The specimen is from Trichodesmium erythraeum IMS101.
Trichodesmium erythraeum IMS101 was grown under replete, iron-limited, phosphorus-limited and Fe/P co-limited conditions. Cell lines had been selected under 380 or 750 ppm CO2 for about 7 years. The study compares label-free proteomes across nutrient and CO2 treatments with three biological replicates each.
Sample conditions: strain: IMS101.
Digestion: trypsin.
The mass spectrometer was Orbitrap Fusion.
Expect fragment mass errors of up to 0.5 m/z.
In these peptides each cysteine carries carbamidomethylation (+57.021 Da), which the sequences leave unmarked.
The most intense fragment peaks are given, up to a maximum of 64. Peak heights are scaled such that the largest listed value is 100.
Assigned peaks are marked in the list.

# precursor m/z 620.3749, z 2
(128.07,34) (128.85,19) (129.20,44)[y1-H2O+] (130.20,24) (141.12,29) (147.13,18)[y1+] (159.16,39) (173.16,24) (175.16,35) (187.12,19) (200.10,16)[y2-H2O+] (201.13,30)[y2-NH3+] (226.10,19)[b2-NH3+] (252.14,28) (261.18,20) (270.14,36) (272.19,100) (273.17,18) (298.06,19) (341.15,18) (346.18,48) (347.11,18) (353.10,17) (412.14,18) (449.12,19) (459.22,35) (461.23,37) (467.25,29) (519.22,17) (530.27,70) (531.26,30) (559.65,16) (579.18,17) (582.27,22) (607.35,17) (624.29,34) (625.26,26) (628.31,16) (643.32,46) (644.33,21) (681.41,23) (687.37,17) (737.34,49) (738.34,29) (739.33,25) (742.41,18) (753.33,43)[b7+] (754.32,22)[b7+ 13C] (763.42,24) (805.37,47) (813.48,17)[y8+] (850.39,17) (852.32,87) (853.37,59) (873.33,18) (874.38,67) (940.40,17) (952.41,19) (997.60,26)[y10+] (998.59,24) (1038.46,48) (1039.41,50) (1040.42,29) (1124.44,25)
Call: KNPSLNVAVVAK
Conf.: 0.90
Close rivals: nothing close
Formula: C55H98N16O16
Monoisotopic mass: 1238.7347 Da
Precursor mass error: +0.5 ppm
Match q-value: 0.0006